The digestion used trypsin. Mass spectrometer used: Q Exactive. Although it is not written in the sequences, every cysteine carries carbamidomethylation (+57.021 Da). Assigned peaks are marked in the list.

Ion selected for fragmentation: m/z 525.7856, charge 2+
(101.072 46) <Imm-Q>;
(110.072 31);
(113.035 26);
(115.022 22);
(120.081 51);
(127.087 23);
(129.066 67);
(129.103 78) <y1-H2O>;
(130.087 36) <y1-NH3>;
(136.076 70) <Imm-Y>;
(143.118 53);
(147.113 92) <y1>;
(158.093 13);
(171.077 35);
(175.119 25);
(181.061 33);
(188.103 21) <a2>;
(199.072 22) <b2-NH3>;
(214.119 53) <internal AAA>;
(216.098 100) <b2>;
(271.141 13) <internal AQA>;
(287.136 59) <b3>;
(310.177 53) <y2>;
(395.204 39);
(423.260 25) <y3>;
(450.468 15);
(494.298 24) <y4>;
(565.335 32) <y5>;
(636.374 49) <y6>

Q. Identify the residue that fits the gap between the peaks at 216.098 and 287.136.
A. Spacing 71.038 -> alanine (A), residue mass 71.037.

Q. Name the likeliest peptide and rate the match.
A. TNAQAAALYK
Match probability: 99%

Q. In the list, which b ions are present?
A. b2 and b3.

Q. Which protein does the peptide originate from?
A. Macrophage-capping protein (CAPG, A0A3Q2H7R9), residues 350 to 359.

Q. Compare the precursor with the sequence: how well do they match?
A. The deviation from the calculated m/z of 525.7826 is +5.8 ppm.

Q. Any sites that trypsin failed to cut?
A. Missed sites: 0.